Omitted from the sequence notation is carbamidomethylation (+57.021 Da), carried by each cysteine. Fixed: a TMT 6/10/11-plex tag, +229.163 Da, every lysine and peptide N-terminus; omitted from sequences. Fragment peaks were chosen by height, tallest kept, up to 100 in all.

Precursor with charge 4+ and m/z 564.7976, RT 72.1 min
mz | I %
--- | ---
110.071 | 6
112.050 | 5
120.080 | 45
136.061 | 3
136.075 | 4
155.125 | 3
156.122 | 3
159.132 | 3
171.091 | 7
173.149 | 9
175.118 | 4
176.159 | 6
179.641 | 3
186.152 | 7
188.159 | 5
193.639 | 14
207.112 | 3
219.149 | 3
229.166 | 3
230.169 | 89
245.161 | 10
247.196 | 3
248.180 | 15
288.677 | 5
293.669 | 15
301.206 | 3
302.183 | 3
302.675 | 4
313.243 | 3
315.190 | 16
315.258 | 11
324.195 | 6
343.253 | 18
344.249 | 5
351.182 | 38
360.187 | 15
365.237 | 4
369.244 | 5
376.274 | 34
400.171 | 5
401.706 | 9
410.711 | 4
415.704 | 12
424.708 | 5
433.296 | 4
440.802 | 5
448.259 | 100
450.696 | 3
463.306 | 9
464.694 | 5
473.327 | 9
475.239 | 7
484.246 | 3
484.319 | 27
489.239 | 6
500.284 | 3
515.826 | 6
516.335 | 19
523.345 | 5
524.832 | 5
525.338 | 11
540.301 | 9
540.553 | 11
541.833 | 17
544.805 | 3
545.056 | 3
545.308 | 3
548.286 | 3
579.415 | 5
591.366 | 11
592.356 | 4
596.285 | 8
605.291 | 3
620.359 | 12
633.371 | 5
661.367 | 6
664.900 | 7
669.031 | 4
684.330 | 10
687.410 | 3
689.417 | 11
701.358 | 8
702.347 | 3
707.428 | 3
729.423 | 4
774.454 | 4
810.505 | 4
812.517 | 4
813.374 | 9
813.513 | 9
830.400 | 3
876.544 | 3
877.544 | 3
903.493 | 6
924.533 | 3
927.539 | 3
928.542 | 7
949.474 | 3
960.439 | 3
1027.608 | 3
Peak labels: 120.080 [imm. F]; 193.639 [b1++]; 230.169 [tag ion]; 293.669 [b3-H3PO4++]; 351.182 [b4-H3PO4++]; 376.274 [y1]; 400.171 [b4++]; 415.704 [b5-H3PO4++]; 440.802 [y3++]; 464.694 [b5++]; 484.319 [y4++]; 489.239 [b6-H3PO4++]; 500.284 [b2-NH3]; 540.301 [parent-H3PO4++++]; 540.553 [parent-H3PO4++++ M+1]; 541.833 [y5++]; 591.366 [y6++]; 596.285 [b8-H3PO4++]; 664.900 [y7++]; 701.358 [b4-H3PO4]; 729.423 [y8++]; 830.400 [b5-H3PO4]
Candidate: RMS[Phospho]DEFVDSFKK
Conf.: 99%
Mods: phosphorylation on S3; Elemental formula: C89[13C]12H162N20[15N]3O30PS; Error: -0.8 ppm; Intensity explained: 41%; Protein match: Bcl2-associated agonist of cell death (BAD, Q92934); Protein's organism: Homo sapiens; Neutral mass: 2255.161 Da; Residues the ladder does not order: M2-D4, F10-K11

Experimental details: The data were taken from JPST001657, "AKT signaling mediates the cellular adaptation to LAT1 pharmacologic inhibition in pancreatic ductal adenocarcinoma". Sample from Homo sapiens. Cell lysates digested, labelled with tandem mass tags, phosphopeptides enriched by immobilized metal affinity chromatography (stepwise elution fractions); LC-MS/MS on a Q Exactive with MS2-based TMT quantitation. The protease used was trypsin. The mass spectrometer was Q Exactive.